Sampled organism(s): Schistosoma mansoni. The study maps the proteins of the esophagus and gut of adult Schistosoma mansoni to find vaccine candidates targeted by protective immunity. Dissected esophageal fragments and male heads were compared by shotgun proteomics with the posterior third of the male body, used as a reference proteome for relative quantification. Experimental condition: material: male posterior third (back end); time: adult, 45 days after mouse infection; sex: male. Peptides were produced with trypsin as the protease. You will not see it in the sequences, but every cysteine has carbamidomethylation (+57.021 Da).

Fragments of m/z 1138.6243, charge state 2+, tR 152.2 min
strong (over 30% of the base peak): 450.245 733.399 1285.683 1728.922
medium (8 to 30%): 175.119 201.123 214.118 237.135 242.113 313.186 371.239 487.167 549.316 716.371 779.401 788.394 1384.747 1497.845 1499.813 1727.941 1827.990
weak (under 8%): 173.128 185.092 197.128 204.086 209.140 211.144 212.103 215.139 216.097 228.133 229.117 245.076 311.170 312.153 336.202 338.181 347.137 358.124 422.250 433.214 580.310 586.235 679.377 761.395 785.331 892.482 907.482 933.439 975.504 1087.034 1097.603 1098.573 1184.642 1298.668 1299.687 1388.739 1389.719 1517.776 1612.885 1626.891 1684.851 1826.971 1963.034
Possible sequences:
1. NVVHVTEIVPNVIEPSFGIGR: confident, 99%
PTMs: none
Chemical formula: C103H166N28O30
Matched intensity: 65%
Backbone bonds with an ion: 11 of 20
Observed mass: 2275.234 Da
Residues the ladder does not order: N1-V2, P10-E14, P15-S16, F17-G20
Annotated peaks: 1285.683 (y_12); 733.399 (y_7); 450.245 (b_4); 1727.941 (b_16); 1384.747 (y_13); 175.119 (y_1); 549.316 (b_5); 779.401 (b_7); 237.135 (int VH); 214.118 (b_2); 201.123 (int VT); 716.371 (y_7-NH3); 313.186 (b_3); 1497.845 (y_14); 338.181 (int HVT); 197.128 (int VP); 1184.642 (b_11-H2O); 422.250 (a_4); 209.140 (int VH-CO); 761.395 (b_7-H2O); 212.103 (int PN); 1826.971 (y_17); 336.202 (int VVH); 185.092 (int PS); 1626.891 (y_15); 892.482 (b_8); 228.133 (int GIG); 173.128 (int VT-CO); 311.170 (int VPN); 433.214 (b_4-NH3)